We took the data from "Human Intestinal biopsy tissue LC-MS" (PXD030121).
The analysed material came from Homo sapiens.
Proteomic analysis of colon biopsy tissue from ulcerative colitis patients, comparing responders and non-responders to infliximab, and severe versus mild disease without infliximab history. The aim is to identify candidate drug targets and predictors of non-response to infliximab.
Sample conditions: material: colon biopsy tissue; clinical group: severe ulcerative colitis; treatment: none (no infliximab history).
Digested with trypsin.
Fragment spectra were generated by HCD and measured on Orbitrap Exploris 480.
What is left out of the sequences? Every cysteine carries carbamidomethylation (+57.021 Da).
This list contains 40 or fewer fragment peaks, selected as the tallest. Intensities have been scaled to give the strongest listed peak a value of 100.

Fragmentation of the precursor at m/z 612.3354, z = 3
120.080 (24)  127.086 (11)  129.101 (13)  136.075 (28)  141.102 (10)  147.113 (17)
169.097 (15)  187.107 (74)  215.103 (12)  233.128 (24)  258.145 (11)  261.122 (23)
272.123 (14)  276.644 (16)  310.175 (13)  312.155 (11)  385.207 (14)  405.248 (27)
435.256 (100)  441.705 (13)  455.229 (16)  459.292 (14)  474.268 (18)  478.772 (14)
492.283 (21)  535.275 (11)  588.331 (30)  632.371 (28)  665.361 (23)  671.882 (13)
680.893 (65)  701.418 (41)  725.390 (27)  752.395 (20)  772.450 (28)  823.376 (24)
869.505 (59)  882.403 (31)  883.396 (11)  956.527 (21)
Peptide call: DVPYPPPLSPAIEAIQK, near certain, 99%
Elemental formula: C86H135N19O25; Monoisotopic mass: 1833.9877 Da; Share of listed intensity explained: 76%; Cleavages seen: 11 of 16; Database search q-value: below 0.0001; Protein: Prostaglandin reductase 2 (PTGR2, Q8N8N7); Position in protein: 262-278; Neutral mass: 1833.984 Da
Peak identities:
120.080 (24)[unassigned]  127.086 (11)[unassigned]  129.101 (13)[y1-H2O]  136.075 (28)[imm. Y]  141.102 (10)[internal PA-CO]  147.113 (17)[y1]
169.097 (15)[internal PA]  187.107 (74)[a2]  215.103 (12)[b2]  233.128 (24)[internal PY-CO]  258.145 (11)[y2-NH3]  261.122 (23)[internal PY]
272.123 (14)[unassigned]  276.644 (16)[unassigned]  310.175 (13)[unassigned]  312.155 (11)[b3]  385.207 (14)[internal AIEA]  405.248 (27)[internal PPPL]
435.256 (100)[y8^2+]  441.705 (13)[unassigned]  455.229 (16)[internal PYPP]  459.292 (14)[y4]  474.268 (18)[unassigned]  478.772 (14)[y9^2+]
492.283 (21)[internal PPPLS]  535.275 (11)[unassigned]  588.331 (30)[y5]  632.371 (28)[y12^2+]  665.361 (23)[internal PYPPPL]  671.882 (13)[y13-H2O^2+]
680.893 (65)[y13^2+]  701.418 (41)[y6]  725.390 (27)[unassigned]  752.395 (20)[unassigned]  772.450 (28)[y7]  823.376 (24)[unassigned]
869.505 (59)[y8]  882.403 (31)[unassigned]  883.396 (11)[unassigned]  956.527 (21)[y9]